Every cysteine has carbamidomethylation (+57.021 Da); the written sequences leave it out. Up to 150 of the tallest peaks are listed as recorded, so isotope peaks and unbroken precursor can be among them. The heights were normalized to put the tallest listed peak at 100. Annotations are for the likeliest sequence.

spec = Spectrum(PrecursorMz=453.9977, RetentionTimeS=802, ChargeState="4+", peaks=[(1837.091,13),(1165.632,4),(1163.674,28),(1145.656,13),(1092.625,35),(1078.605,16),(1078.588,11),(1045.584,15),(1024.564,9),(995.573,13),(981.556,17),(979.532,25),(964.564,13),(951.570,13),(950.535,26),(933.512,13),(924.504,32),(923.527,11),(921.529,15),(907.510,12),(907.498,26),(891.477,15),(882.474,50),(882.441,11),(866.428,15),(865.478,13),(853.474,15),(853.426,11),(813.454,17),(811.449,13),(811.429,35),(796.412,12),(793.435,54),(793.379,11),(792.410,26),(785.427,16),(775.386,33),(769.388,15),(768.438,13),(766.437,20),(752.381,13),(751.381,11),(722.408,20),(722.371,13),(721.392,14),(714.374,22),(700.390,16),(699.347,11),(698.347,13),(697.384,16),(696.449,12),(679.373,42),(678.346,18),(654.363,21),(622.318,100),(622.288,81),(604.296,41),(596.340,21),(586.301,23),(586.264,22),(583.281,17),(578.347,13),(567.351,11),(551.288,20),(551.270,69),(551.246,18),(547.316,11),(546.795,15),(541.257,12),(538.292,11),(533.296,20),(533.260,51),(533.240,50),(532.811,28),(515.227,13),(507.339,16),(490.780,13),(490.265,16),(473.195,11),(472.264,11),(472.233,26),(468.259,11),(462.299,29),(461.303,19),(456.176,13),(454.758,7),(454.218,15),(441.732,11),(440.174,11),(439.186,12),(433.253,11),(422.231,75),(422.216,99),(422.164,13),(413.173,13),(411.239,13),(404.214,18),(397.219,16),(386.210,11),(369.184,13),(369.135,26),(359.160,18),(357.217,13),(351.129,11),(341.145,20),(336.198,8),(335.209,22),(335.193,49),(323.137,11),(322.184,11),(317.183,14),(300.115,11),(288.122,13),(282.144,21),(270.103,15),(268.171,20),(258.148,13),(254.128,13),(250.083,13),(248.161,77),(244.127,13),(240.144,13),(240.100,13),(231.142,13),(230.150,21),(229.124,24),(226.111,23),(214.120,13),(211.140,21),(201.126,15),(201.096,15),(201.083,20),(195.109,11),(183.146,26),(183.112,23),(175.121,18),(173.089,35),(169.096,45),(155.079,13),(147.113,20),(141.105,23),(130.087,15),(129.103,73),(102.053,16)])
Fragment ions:
147.113 y1
248.161 y2
335.193 y3
422.231 y4
551.270 y5
792.410 y8
357.217 b3
472.233 b4
714.374 b6
811.429 b7
924.504 b8
1092.625 b10
596.340 b11²⁺
129.103 y1-H2O
130.087 y1-NH3
230.150 y2-H2O
317.183 y3-H2O
404.214 y4-H2O
533.260 y5-H2O
604.296 y6-H2O
775.386 y8-NH3
793.435 b7-H2O
397.219 b7-H2O²⁺
907.498 b8-NH3
538.292 b10-NH3²⁺
201.126 a2
288.122 int AES
336.198 y3 M+1
Proposed sequence: LDKDNKPIPAVAESSTK (99%)
Formula: C78H133N21O28
Calculated mass: 1811.9629 Da
Error: -0.7 ppm
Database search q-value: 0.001

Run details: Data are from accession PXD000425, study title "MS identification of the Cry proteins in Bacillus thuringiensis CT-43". The biological material was derived from Bacillus thuringiensis. Sample conditions: strain: CT-43. Digestion was done with trypsin.